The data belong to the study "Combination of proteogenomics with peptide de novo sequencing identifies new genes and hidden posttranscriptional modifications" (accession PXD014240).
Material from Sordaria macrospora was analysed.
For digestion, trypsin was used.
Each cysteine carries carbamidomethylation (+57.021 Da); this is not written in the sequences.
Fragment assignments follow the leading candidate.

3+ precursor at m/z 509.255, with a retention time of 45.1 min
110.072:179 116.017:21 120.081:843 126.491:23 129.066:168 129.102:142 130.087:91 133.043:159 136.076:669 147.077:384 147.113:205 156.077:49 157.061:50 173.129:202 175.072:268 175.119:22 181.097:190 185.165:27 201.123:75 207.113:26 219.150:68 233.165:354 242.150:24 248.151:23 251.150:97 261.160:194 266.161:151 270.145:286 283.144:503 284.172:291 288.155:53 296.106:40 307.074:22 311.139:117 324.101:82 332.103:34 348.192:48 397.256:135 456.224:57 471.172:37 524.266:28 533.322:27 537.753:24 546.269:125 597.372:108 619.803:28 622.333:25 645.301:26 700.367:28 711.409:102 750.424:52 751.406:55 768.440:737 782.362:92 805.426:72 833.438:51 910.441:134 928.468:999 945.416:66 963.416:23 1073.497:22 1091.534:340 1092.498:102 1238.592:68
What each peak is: 147.11 (y1 +K) | 284.17 (y2 +H) | 397.26 (y3 +L) | 597.37 (y5 +SL) | 711.41 (y6 +N) | 768.44 (y7 +G) | 928.47 (y8 +C) | 1091.53 (y9 +Y) | 546.27 (y9++) | 1238.59 (y10 +F) | 619.80 (y10++) | 175.07 (b2 +SS) | 288.16 (b3 +L) | 129.10 (y1-H2O) | 130.09 (y1-NH3) | 266.16 (y2-H2O) | 750.42 (y7-H2O) | 751.41 (y7-NH3) | 456.22 (y8-NH3++) | 537.75 (y9-NH3++) | 157.06 (b2-H2O) | 270.15 (b3-H2O) | 147.08 (a2) | 173.13 (int. SL-CO) | 201.12 (int. SL) | 233.17 (int. LF-CO) | 251.15 (int. LH) | 261.16 (int. LF) | 283.14 (int. FY-CO) | 296.11 (int. YC-CO) | 311.14 (int. FY) | 324.10 (int. YC) | 332.10 (int. CGN) | 348.19 (int. SLF) | 471.17 (int. FYC) | 110.07 (H immonium) | 120.08 (F immonium) | 133.04 (C(cam) immonium) | 136.08 (Y immonium)
Match: SSLFYCGNSLLHK
ID confidence: 99%
Formula: C68H104N18O20S
Matched intensity: 86%
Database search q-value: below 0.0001
From protein: Uncharacterized protein (SMACR_07657, A0A8S9A380)
Residues: 27-39
Species: Sordaria macrospora
Order not shown by the fragments: S9-L10